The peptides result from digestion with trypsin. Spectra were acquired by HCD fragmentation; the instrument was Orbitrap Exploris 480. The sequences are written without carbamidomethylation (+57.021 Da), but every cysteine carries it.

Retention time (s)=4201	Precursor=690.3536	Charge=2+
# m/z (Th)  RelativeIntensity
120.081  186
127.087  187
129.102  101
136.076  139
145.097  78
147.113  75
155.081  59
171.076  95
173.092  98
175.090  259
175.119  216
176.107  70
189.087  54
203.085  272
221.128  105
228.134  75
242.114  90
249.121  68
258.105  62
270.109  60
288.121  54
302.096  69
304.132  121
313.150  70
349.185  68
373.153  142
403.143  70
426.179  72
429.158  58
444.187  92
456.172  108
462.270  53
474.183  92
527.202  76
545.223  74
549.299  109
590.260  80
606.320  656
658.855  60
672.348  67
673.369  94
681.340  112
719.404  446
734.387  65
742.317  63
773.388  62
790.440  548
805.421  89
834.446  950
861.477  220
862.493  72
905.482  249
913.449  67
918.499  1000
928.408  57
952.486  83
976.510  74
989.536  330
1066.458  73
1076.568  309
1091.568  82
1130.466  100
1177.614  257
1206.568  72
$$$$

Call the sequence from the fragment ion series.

At charge 2+, a precursor m/z of 690.3536 gives a neutral mass of 1378.693 Da.

y fragments, read from the C-terminus, starting with one water and one proton (19.018):
y1 175.119: +156.101 = R
y3 349.185: +174.066 = possibly S + S
y4 462.270: +113.085 = L/I
y5 549.299: +87.029 = S
y6 606.320: +57.021 = G
y7 719.404: +113.084 = L/I
y8 790.440: +71.036 = A
y9 861.477: +71.037 = A
y10 918.499: +57.022 = G
y11 989.536: +71.037 = A
y12 1076.568: +87.032 = S
y13 1177.614: +101.046 = T
Subtracting the last y ion from MH+: 202.09 = a gap (could be A + M, or T + T, in either order)

b series, reading in from the N-terminus, initial value a proton (1.007):
b2 203.085: +202.078 = a gap (could be A + M, or D + S, or T + T, in either order)
b3 304.132: +101.047 = T
b? 590.260: +286.128 = a gap that this step does not resolve

Together the steps give [202.078 Da]TSAGAALGSL[174.066 Da]R, with each open stretch written as its mass. L = Leu or Ile.

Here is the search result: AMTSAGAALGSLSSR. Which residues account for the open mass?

202.078 = AM (calculated 202.078)
174.066 = SS (calculated 174.064)
The whole peptide comes to 1378.687 Da, against 1378.693 measured.

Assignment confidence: 99%
Annotation: 175.12 [y1] | 349.19 [y3] | 462.27 [y4] | 549.30 [y5] | 606.32 [y6] | 719.40 [y7] | 790.44 [y8] | 861.48 [y9] | 918.50 [y10] | 989.54 [y11] | 1076.57 [y12] | 1177.61 [y13] | 203.09 [b2] | 304.13 [b3] | 590.26 [b7] | 373.15 [b4-18] | 444.19 [b5-18] | 175.09 [a2] | 681.34 [prec-18(2+)] | 171.08 [internal-TS-18] | 189.09 [internal-TS]